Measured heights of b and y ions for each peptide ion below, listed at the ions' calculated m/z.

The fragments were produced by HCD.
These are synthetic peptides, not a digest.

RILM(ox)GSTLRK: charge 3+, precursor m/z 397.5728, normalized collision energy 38
147.113  45 "y1"
208.653  8 "y3^2"
259.176  27 "y4^2"
265.660  35 "b4^2"
270.192  500 "b2"
302.692  14 "y5^2"
303.214  56 "y2"
331.203  13 "y6^2"
383.277  999 "b3"
416.298  175 "y3"
517.346  276 "y4"
530.312  40 "b4"
587.333  60 "b5"
604.378  127 "y5"
661.399  226 "y6"
674.365  5 "b6"

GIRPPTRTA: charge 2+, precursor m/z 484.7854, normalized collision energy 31
171.113  105 "b2"
191.103  82 "y2"
321.682  227 "y6^2"
327.214  477 "b3"
389.738  215 "b7^2"
399.733  38 "y7^2"
440.262  56 "b8^2"
448.251  19 "y4"
545.304  89 "y5"
622.367  37 "b6"
642.357  999 "y6"

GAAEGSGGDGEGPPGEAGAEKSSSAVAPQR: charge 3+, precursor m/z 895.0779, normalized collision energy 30
129.066  121 "b2"
175.119  41 "y1"
200.103  324 "b3"
329.146  165 "b4"
386.167  57 "b5"
400.230  225 "y3"
471.267  176 "y4"
473.199  79 "b6"
515.786  67 "y10^2"
530.221  34 "b7"
570.336  83 "y5"
580.307  85 "y11^2"
587.242  24 "b8"
615.826  26 "y12^2"
641.373  70 "y6"
644.336  115 "y13^2"
679.855  192 "y14^2"
702.269  75 "b9"
728.405  85 "y7"
744.376  24 "y15^2"
759.290  23 "b10"
772.887  83 "y16^2"
815.437  97 "y8"
821.413  198 "y17^2"
869.940  757 "y18^2"
888.333  75 "b11"
898.450  999 "y19^2"
902.469  179 "y9"
945.354  44 "b12"
962.972  106 "y20^2"
991.482  420 "y21^2"
1030.564  55 "y10"
1048.996  136 "y22^2"
1077.506  176 "y23^2"
1106.017  390 "y24^2"
1149.533  203 "y25^2"
1159.607  40 "y11"
1178.044  423 "y26^2"
1230.644  17 "y12"
1242.565  71 "y27^2"
1278.084  23 "y28^2"
1287.665  43 "y13"
1325.524  18 "b16"
1358.702  54 "y14"
1544.766  12 "y16"
1641.819  23 "y17"